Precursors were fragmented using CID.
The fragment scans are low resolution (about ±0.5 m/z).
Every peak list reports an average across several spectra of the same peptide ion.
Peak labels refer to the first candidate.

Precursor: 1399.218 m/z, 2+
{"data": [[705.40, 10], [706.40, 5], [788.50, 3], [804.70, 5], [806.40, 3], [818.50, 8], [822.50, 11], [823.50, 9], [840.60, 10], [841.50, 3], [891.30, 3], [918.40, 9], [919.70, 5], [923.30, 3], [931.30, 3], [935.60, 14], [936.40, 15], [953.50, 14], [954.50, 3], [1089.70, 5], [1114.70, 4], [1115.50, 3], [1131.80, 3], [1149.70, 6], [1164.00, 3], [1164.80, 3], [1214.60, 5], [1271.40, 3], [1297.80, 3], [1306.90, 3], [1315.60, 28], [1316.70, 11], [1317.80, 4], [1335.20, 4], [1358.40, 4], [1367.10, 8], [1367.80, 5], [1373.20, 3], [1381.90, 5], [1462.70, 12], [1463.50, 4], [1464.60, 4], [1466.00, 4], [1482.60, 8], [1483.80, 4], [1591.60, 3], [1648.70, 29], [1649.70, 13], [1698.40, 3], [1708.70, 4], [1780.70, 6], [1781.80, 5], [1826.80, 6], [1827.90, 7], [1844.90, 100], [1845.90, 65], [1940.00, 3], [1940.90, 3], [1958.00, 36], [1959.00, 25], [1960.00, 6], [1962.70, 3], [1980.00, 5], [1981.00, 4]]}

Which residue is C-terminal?
K (lysine).

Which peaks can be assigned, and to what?
- 705.40: y6
- 706.40: y6 isotope
- 818.50: y7
- 822.50: b9-H2O
- 840.60: b9
- 841.50: b9 isotope
- 935.60: b10-H2O
- 936.40: b10-NH3
- 953.50: b10
- 954.50: b10 isotope
- 1089.70: y10
- 1114.70: y21++
- 1131.80: b12-H2O
- 1149.70: b12
- 1214.60: y23++
- 1271.40: y24++
- 1306.90: y25++
- 1315.60: y12
- 1316.70: y12 isotope
- 1462.70: y13
- 1463.50: y13 isotope
- 1482.60: b15
- 1648.70: y15
- 1649.70: y15 isotope
- 1708.70: b17
- 1826.80: y17-H2O
- 1827.90: y17-NH3
- 1844.90: y17
- 1845.90: y17 isotope
- 1940.00: y18-H2O
- 1958.00: y18
- 1959.00: y18 isotope
- 1980.00: b20
- 1981.00: b20 isotope

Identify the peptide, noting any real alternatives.
NAALTVGNVLPVGEM[Oxidation]PEGTIISNVEEK
Estimated probability: 0.99
Alternative assignments: none close